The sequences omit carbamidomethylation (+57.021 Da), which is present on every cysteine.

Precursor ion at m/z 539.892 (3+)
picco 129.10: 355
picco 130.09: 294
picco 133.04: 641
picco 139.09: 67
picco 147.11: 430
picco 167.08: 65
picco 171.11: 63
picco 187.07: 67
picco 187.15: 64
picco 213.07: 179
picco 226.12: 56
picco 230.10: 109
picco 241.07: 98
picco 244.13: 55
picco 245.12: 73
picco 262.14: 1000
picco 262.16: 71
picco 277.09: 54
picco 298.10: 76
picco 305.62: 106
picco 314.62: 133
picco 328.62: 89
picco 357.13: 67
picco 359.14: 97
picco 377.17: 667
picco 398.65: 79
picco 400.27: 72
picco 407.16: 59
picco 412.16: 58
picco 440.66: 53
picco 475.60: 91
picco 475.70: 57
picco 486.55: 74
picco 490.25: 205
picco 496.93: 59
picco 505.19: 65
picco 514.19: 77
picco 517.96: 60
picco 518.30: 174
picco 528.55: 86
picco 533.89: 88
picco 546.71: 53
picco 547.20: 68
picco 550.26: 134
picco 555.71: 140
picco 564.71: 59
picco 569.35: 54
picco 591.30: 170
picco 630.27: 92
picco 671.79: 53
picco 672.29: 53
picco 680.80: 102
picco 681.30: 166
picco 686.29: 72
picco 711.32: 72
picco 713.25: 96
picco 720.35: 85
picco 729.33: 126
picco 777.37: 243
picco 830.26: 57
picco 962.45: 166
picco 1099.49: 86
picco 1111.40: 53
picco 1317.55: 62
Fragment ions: y1 +K 147.11, y2 +D 262.14, y3 +N[+0.9840] 377.17, y4 +I 490.25, y5 +T 591.30, y6 +E 720.35, y7 +G 777.37, y9 +GQ 962.45, y10 2+ +H 550.26, y11 2+ +C 630.27, y12 2+ +T 680.80, y13 2+ +P 729.33, y13 3+ 486.55, b3 +CPT 359.14, b5 2+ +CH 328.62, b6 +G 713.25, b6 2+ 357.13, b9 2+ +QGE 514.19, b10 2+ +T 564.71, y1-H2O 129.10, y1-NH3 130.09, y2-H2O 244.13, y2-NH3 245.12, y12-H2O 2+ 671.79, y12-NH3 2+ 672.29, b7-H2O 2+ 412.16, b8-H2O 2+ 440.66, b9-H2O 2+ 505.19, b10-NH3 1111.40, b10-H2O 2+ 555.71, a1 133.04, a2 230.10, parent-H2O 3+ 533.89, int(GE) 187.07, int(CH) 298.10, y12 2+ 13C 681.30
Ranked matches: {"CPTCHGQGETIN[+0.9840]DK": 0.99}
Modified residues: deamidation on N12; Chemical formula: C63H100N20O26S2; Calculated monoisotopic mass: 1616.6559 Da; Explained intensity: 74%; Bonds covered: 13 of 13; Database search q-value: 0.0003; Source protein: DnaJ homolog subfamily A member 2-like (LOC113501015, A0A7E5WAV9); Location: 180-193; Protein's organism: Trichoplusia ni; Order not fixed by the main ion series: none

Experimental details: Species: Trichoplusia ni. The sample: strain: High Five cells; material: purified recombinant human UBR4/KCMF1/CALM1 complex with copurified insect proteins; extract: HisTrap affinity and size-exclusion purification. The digesting enzyme was trypsin. Recorded with HCD fragmentation (instrument: Orbitrap Exploris 480).